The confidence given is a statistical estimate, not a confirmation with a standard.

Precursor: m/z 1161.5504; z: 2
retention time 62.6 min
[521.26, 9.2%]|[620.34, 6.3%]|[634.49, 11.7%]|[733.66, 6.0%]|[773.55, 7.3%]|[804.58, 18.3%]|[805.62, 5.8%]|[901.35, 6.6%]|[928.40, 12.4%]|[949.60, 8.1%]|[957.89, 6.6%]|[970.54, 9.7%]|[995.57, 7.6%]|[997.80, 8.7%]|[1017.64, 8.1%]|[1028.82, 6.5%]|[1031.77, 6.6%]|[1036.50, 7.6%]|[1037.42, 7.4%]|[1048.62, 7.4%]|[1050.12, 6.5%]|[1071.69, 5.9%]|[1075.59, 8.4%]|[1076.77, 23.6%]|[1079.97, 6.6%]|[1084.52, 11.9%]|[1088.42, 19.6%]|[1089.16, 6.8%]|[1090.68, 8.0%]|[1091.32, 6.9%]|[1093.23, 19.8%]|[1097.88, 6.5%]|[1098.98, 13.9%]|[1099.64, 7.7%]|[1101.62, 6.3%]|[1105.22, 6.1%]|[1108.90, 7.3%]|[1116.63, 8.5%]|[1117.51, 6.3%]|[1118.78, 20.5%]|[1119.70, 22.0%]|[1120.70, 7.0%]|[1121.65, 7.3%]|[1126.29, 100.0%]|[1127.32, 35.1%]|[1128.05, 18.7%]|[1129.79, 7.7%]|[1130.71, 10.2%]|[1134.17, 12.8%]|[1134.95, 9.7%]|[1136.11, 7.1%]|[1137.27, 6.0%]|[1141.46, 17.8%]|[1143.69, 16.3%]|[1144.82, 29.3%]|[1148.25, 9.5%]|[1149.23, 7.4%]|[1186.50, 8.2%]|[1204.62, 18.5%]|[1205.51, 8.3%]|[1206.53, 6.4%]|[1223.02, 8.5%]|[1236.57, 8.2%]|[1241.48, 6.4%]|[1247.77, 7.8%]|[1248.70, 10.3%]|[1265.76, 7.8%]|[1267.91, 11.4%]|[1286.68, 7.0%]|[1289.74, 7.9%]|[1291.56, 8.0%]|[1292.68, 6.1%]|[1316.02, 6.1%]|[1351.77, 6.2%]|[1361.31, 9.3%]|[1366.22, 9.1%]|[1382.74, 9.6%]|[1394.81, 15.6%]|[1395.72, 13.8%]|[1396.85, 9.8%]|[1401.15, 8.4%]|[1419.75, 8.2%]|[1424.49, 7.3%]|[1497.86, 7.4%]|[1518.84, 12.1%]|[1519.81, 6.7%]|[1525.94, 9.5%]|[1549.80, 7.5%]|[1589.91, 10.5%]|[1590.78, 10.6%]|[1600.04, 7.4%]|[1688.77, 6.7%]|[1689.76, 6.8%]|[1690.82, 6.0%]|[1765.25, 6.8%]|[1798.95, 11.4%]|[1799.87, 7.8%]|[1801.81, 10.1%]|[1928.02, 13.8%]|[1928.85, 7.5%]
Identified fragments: y5+ at 521.26; y6+ at 634.49; y8+ at 804.58; y11+ at 1031.77; y12+ at 1118.78; y13+ at 1247.77; y14+ at 1394.81; y15+ at 1525.94; y17+ at 1798.95; y18+ at 1928.02; y20++ at 1093.23; b7+ at 928.40; b8+ at 1075.59; b9+ at 1204.62; b10+ at 1291.56; b12+ at 1419.75; b13+ at 1518.84; b14+ at 1589.91; b15+ at 1688.77; y12-NH3+ at 1101.62; y8+ 13C at 805.62; b9+ 13C at 1205.51; b10+ 13C at 1292.68; y14+ 13C at 1395.72; b13+ 13C at 1519.81; b14+ 13C at 1590.78; b15+ 13C at 1689.76; y17+ 13C at 1799.87; y18+ 13C at 1928.85
Assignment: HKEEC[Carbamidomethyl]LMFESGAVAVLSSAEK
Probability: 90%
Modified residues: carbamidomethylation on C5 | Formula: C99H160N26O34S2 | Bond coverage: 13 of 20 | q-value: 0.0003 | Protein: Synaptojanin-1 (Synj1, Q8CHC4) | Residues: 26-46 | Taxon: Mus musculus | Measured neutral mass: 2321.086 Da

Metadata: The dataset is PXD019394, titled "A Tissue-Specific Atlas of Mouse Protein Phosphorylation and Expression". The sample under study is from Mus musculus. Recorded for this sample: run type: fraction series; material: brain; extract: whole proteome, in-gel tryptic digest; fraction: 4. Cleavage enzyme: trypsin. Tandem mass spectra were obtained on LTQ Orbitrap by means of CID fragmentation. MS2 resolution: low (0.5 m/z tolerance).